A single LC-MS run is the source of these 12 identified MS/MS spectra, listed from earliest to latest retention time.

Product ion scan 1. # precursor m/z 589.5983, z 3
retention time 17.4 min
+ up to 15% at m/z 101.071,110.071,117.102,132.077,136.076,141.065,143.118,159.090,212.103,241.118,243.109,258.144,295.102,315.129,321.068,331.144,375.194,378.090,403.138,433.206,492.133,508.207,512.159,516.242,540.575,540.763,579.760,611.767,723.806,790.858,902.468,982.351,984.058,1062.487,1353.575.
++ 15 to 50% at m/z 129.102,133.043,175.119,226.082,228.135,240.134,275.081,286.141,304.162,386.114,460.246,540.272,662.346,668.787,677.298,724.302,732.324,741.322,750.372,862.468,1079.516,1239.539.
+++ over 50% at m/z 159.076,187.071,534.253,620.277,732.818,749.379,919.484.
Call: DAVQNC(cam)C(cam)GISKTEER
Certainty: very strong
Other candidates: nothing close
Monoisotopic mass: 1765.7723 Da | Precursor mass error: +0.4 ppm | Share of listed intensity explained: 74%
Annotated peaks: 101.071 Q immonium, 133.043 C(cam) immonium, 159.076 a2, 175.119 y1, 187.071 b2, 228.135 int(VQ), 243.109 int(QN), 258.144 a3, 275.081 int(NC(cam)), 286.141 b3, 304.162 y2, 321.068 int(C(cam)C(cam)), 331.144 int(C(cam)GI), 375.194 y6^2, 378.090 int(C(cam)C(cam)G), 403.138 int(QNC(cam)), 433.206 y3, 460.246 y8^2, 492.133 int(NC(cam)C(cam)G), 516.242 y4-H2O, 534.253 y4, 611.767 y10-NH3^2, 620.277 y10^2, 662.346 y5, 668.787 y11-NH3^2, 677.298 y11^2, 723.806 b13-NH3^2, 724.302 b13-NH3^2 M+1, 732.818 y12-NH3^2, 741.322 y12^2, 749.379 y6, 790.858 y13^2, 862.468 y7, 919.484 y8, 1062.487 y9-NH3, 1079.516 y9, 1239.539 y10

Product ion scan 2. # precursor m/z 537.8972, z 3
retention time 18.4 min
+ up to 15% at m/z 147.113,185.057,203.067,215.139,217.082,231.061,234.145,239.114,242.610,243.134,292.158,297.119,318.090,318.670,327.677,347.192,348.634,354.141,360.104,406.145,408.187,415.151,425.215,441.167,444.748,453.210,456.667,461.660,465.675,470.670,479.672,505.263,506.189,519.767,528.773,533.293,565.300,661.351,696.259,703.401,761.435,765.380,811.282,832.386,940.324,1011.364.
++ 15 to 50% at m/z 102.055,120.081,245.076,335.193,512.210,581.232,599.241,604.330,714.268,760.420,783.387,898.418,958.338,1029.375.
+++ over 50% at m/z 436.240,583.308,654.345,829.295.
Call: THSDASDDEAFTTSK
Certainty: very strong
Other candidates: nothing close
Monoisotopic mass: 1610.6696 Da | Precursor mass error: +0.1 ppm | Share of listed intensity explained: 76%
Annotated peaks: 102.055 E immonium, 120.081 F immonium, 147.113 y1, 185.057 int(SD-H2O), 203.067 int(SD), 217.082 int(DE-CO), 231.061 int(DD), 234.145 y2, 239.114 b2, 245.076 int(DE), 292.158 y5^2, 318.670 y6-H2O^2, 327.677 y6^2, 335.193 y3, 348.634 b7-H2O^2, 360.104 int(DDE), 406.145 b8-H2O^2, 415.151 b8^2, 436.240 y4, 470.670 b9-H2O^2, 479.672 b9^2, 506.189 b10-H2O^2, 512.210 b5, 565.300 y5-H2O, 581.232 b6-H2O, 583.308 y5, 599.241 b6, 654.345 y6, 696.259 b7-H2O, 714.268 b7, 765.380 y7-H2O, 783.387 y7, 811.282 b8-H2O, 829.295 b8, 898.418 y8, 940.324 b9-H2O, 958.338 b9, 1011.364 b10-H2O, 1029.375 b10

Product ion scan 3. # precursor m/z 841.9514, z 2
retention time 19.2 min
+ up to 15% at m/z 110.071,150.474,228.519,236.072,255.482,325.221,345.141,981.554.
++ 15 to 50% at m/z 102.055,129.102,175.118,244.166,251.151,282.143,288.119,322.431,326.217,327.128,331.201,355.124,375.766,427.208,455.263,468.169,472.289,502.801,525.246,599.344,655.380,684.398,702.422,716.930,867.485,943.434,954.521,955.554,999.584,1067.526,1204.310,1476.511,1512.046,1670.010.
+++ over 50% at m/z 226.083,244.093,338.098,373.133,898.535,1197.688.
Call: ENELPTTPVKKDSPK
Certainty: very strong
Other candidates: nothing close
Monoisotopic mass: 1681.8887 Da | Precursor mass error: -0.2 ppm | Share of listed intensity explained: 51%
Annotated peaks: 102.055 a1, 129.102 y1-H2O, 226.083 b2-H2O, 244.093 b2, 244.166 y2, 325.221 int(PVK), 331.201 y3, 345.141 a3, 355.124 b3-H2O, 373.133 b3, 599.344 y11^2, 655.380 int(PVKKDS), 684.398 y6-H2O, 702.422 y6, 898.535 y8, 999.584 y9, 1197.688 y11

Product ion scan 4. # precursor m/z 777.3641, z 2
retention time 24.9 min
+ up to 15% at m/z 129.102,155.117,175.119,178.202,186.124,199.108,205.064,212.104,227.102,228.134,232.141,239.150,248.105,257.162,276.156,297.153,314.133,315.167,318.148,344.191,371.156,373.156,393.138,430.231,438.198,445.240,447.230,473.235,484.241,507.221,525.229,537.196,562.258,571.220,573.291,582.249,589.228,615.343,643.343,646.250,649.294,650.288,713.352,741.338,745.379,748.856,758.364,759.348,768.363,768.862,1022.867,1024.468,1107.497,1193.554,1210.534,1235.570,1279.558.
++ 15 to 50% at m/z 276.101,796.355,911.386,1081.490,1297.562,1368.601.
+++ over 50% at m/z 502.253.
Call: GKASEGLDFSDTNGR
Certainty: very strong
Other candidates: nothing close
Monoisotopic mass: 1552.7118 Da | Precursor mass error: +1.2 ppm | Share of listed intensity explained: 43%
Annotated peaks: 175.119 y1, 186.124 b2, 232.141 y2, 239.150 b3-H2O, 257.162 b3, 344.191 b4, 445.240 a5, 447.230 y4, 473.235 b5, 562.258 y5, 615.343 a7, 643.343 b7, 649.294 y6, 741.338 b8-NH3, 748.856 y14^2, 758.364 b8, 768.363 precursor-H2O^2, 768.862 precursor-H2O^2 M+1, 796.355 y7, 911.386 y8, 1024.468 y9, 1081.490 y10, 1107.497 b11, 1210.534 y11, 1279.558 y12-H2O, 1297.562 y12, 1368.601 y13

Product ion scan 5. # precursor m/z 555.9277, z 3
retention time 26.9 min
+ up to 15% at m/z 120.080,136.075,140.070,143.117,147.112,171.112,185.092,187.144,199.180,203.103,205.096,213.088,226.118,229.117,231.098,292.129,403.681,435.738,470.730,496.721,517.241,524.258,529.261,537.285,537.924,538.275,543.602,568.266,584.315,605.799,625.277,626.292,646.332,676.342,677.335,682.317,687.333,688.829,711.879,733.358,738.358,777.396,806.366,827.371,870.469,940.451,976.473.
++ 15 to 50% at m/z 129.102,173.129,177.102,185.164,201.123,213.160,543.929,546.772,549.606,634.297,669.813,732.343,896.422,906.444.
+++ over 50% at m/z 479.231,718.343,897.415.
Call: ETPAGYAGLC(cam)QAHYK
Certainty: very strong
Other candidates: nothing close
Monoisotopic mass: 1664.7617 Da | Precursor mass error: -0.3 ppm | Share of listed intensity explained: 38%
Annotated peaks: 129.102 y1-H2O, 136.075 Y immonium, 147.112 y1, 203.103 a2, 213.088 b2-H2O, 226.118 int(PAG), 231.098 b2, 292.129 int(AGY), 403.681 y6^2, 479.231 y13^3, 517.241 int(PAGYAG), 524.258 y9^2, 605.799 y10^2, 634.297 y11^2, 646.332 y5, 669.813 y12^2, 718.343 y13^2, 806.366 y6, 976.473 y8

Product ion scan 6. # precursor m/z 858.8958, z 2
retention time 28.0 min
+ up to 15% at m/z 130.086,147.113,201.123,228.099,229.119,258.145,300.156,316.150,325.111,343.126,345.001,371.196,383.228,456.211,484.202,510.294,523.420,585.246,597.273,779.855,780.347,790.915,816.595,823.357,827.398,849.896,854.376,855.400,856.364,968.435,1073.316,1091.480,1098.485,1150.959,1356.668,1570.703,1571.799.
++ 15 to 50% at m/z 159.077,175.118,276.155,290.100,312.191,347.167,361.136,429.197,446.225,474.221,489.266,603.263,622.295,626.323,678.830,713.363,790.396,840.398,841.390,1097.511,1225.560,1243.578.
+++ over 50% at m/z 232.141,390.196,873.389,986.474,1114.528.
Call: ASSDLEQLC(cam)SHVNEK
Certainty: very strong
Other candidates: nothing close
Monoisotopic mass: 1715.7785 Da | Precursor mass error: -0.8 ppm | Share of listed intensity explained: 65%
Annotated peaks: 130.086 y1-NH3, 147.113 y1, 159.077 b2, 201.123 int(DL-CO), 228.099 b3-H2O, 229.119 int(DL), 258.145 y2-H2O, 276.155 y2, 290.100 int(SSD), 316.150 int(SDL), 343.126 b4-H2O, 361.136 b4, 371.196 int(LEQ), 390.196 y3, 446.225 a5, 456.211 b5-H2O, 474.221 b5, 484.202 int(C(cam)SHV), 489.266 y4, 585.246 b6-H2O, 603.263 b6, 622.295 y10^2, 626.323 y5, 678.830 y11^2, 713.363 y6, 779.855 y13^2, 849.896 precursor-H2O^2, 856.364 y7-NH3, 873.389 y7, 986.474 y8, 1091.480 b10, 1097.511 y9-NH3, 1114.528 y9, 1225.560 y10-H2O, 1243.578 y10, 1356.668 y11, 1570.703 b14

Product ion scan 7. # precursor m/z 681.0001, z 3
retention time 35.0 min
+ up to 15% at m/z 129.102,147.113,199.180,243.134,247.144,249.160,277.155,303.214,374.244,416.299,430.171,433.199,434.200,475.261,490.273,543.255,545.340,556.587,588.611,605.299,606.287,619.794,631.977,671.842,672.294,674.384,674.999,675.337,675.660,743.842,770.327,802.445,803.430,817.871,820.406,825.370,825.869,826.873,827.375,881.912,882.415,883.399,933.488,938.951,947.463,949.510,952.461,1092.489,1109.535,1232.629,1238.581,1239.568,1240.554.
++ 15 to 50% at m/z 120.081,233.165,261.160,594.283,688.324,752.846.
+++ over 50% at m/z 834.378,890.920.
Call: FLIYEHEC(cam)FQEELRK
Certainty: very strong
Other candidates: nothing close
Monoisotopic mass: 2039.9775 Da | Precursor mass error: +0.5 ppm | Share of listed intensity explained: 91%
Annotated peaks: 120.081 F immonium, 129.102 y1-H2O, 147.113 y1, 233.165 a2, 243.134 int(EL), 249.160 int(IY-CO), 261.160 b2, 277.155 int(IY), 303.214 y2, 374.244 b3, 416.299 y3, 430.171 int(YEH), 475.261 y7^2, 543.255 int(IYEH), 545.340 y4, 556.587 y12^3, 594.283 y13^3, 619.794 y9^2, 631.977 y14^3, 674.384 y5, 674.999 precursor-H2O^3, 675.337 precursor-H2O^3 M+1, 688.324 y10^2, 743.842 y11-H2O^2, 752.846 y11^2, 802.445 y6, 825.370 y12-H2O^2, 825.869 y12-NH3^2, 834.378 y12^2, 881.912 y13-H2O^2, 882.415 y13-NH3^2, 890.920 y13^2, 947.463 y14^2, 949.510 y7, 1092.489 b8, 1109.535 y8, 1238.581 y9

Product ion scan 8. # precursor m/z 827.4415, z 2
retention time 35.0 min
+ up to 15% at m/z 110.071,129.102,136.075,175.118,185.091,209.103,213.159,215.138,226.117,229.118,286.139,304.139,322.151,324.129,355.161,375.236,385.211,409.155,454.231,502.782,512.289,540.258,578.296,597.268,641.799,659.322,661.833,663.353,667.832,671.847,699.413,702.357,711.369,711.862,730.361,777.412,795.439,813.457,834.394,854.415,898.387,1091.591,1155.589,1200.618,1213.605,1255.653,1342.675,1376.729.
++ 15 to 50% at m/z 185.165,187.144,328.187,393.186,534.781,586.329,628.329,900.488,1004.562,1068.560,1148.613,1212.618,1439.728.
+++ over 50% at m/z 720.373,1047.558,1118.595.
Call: TIPSHAFSNLPNISR
Certainty: very strong
Other candidates: nothing close
Monoisotopic mass: 1652.8635 Da | Precursor mass error: +3.0 ppm | Share of listed intensity explained: 56%
Annotated peaks: 110.071 H immonium, 175.118 y1, 185.091 int(PS), 187.144 a2, 209.103 int(HA), 215.138 b2, 304.139 int(PSH-H2O), 322.151 int(PSH), 375.236 y3, 393.186 int(PSHA), 534.781 b10^2, 540.258 int(PSHAF), 586.329 y5, 628.329 y11^2, 671.847 y12^2, 699.413 y6, 711.369 y13-H2O^2, 711.862 y13-NH3^2, 720.373 y13^2, 795.439 y7-H2O, 813.457 y7, 900.488 y8, 1047.558 y9, 1118.595 y10, 1255.653 y11, 1342.675 y12, 1439.728 y13

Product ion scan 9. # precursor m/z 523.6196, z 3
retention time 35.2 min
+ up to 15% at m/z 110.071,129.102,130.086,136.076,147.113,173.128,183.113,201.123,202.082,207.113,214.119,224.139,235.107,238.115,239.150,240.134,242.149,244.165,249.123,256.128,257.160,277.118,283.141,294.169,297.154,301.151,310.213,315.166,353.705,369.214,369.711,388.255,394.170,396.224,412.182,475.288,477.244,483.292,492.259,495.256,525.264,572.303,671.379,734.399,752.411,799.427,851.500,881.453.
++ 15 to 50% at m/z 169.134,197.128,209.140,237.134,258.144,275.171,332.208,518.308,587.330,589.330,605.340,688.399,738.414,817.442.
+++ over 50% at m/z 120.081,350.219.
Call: HVLPASFEVNSLQK
Certainty: very strong
Other candidates: nothing close
Monoisotopic mass: 1567.8358 Da | Precursor mass error: +0.7 ppm | Share of listed intensity explained: 81%
Annotated peaks: 110.071 H immonium, 120.081 F immonium, 129.102 y1-H2O, 130.086 y1-NH3, 147.113 y1, 173.128 int(SL-CO), 183.113 int(SL-H2O), 201.123 int(SL), 202.082 int(NS), 207.113 int(SF-CO), 209.140 a2, 214.119 int(VN), 224.139 b4^2, 235.107 int(SF), 237.134 b2, 242.149 int(LQ), 249.123 int(FE-CO), 256.128 int(PAS), 257.160 y2-H2O, 258.144 y2-NH3, 275.171 y2, 277.118 int(FE), 283.141 int(VNS-H2O), 294.169 b6-H2O^2, 297.154 int(NSL-H2O), 301.151 int(VNS), 310.213 int(VLP), 315.166 int(NSL), 332.208 b3-H2O, 350.219 b3, 369.214 int(LPAS), 388.255 y3, 475.288 y4, 518.308 b5, 572.303 y5-NH3, 587.330 b6-H2O, 589.330 y5, 605.340 b6, 671.379 y6-NH3, 688.399 y6, 734.399 b7-H2O, 752.411 b7, 799.427 y7-H2O, 817.442 y7, 881.453 b8

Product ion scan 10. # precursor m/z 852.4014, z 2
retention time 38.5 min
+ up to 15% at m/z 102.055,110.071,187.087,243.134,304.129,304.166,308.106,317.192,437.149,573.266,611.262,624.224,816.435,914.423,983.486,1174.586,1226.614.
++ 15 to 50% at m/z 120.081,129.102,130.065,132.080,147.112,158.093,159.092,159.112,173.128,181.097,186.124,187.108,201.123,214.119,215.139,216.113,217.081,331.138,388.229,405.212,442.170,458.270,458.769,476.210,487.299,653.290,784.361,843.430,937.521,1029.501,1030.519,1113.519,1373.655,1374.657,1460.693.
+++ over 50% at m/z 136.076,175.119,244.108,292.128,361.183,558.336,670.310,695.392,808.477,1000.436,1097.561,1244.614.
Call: GWSEFC(cam)ELHAVAAAR
Certainty: very strong
Other candidates: nothing close
Monoisotopic mass: 1702.7886 Da | Precursor mass error: -0.2 ppm | Share of listed intensity explained: 51%
Annotated peaks: 102.055 E immonium, 110.071 H immonium, 120.081 F immonium, 158.093 y1-NH3, 159.092 W immonium, 175.119 y1, 214.119 int(AAA), 215.139 int(EL-CO), 216.113 a2, 217.081 int(SE), 243.134 int(EL), 244.108 b2, 308.106 int(FC(cam)), 317.192 y3, 331.138 b3, 388.229 y4, 437.149 int(EFC(cam)), 442.170 b4-H2O, 487.299 y5, 558.336 y6, 695.392 y7, 808.477 y8, 937.521 y9, 1097.561 y10, 1226.614 y11-H2O, 1244.614 y11, 1373.655 y12, 1374.657 y12 M+1, 1460.693 y13
Further peaks fit a co-eluting peptide: SVYQLLSENPPDGER, charge 2, m/z 852.42; its peaks: 187.108 b2, 361.183 y3, 476.210 y4, 573.266 y5, 670.310 y6, 784.361 y7, 1000.436 y9, 1113.519 y10

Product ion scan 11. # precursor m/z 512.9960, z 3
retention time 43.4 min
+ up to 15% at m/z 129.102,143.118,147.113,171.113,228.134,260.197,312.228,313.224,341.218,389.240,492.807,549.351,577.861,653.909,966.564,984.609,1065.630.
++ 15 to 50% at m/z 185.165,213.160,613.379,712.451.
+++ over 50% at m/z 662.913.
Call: LVVAGLGSKPLIEIK
Certainty: very strong
Other candidates: nothing close
Monoisotopic mass: 1535.9651 Da | Precursor mass error: +0.7 ppm | Share of listed intensity explained: 91%
Annotated peaks: 129.102 y1-H2O, 143.118 int(VA-CO), 147.113 y1, 171.113 int(VA), 185.165 a2, 213.160 b2, 228.134 int(VAG), 260.197 y2, 312.228 b3, 341.218 int(VAGL), 389.240 y3, 492.807 y9^2, 549.351 y10^2, 577.861 y11^2, 613.379 y12^2, 653.909 y13-H2O^2, 662.913 y13^2, 984.609 y9

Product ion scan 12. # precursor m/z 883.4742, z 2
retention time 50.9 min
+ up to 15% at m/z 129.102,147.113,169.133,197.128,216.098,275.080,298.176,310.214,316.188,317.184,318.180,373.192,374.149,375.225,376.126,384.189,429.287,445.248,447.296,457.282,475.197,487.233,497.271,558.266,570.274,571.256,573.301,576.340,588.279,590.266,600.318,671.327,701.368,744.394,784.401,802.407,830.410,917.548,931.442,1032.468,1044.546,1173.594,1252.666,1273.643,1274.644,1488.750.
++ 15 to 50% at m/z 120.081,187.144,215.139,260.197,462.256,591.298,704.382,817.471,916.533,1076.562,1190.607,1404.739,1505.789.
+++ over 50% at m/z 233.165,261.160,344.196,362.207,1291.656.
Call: FLTITNC(cam)VLLESDLK
Certainty: very strong
Other candidates: nothing close
Monoisotopic mass: 1764.9332 Da | Precursor mass error: +0.4 ppm | Share of listed intensity explained: 88%
Annotated peaks: 120.081 F immonium, 129.102 y1-H2O, 147.113 y1, 187.144 int(LT-CO), 197.128 int(LT-H2O), 215.139 int(LT), 216.098 int(TN), 233.165 a2, 260.197 y2, 261.160 b2, 275.080 int(NC(cam)), 298.176 int(TIT-H2O), 316.188 int(TIT), 344.196 b3-H2O, 362.207 b3, 373.192 int(C(cam)VL), 374.149 int(NC(cam)V), 375.225 y3, 376.126 int(TNC(cam)), 457.282 b4-H2O, 462.256 y4, 475.197 int(TNC(cam)V), 487.233 int(NC(cam)VL), 576.340 b5, 591.298 y5, 704.382 y6, 744.394 y13-H2O^2, 817.471 y7, 916.533 y8, 1044.546 b9-H2O, 1076.562 y9, 1190.607 y10, 1273.643 y11-H2O, 1291.656 y11, 1404.739 y12, 1488.750 b13-H2O, 1505.789 y13

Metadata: Recorded for this sample: run type: standard. Ions fragmented via HCD. These are synthetic peptides, not a digest.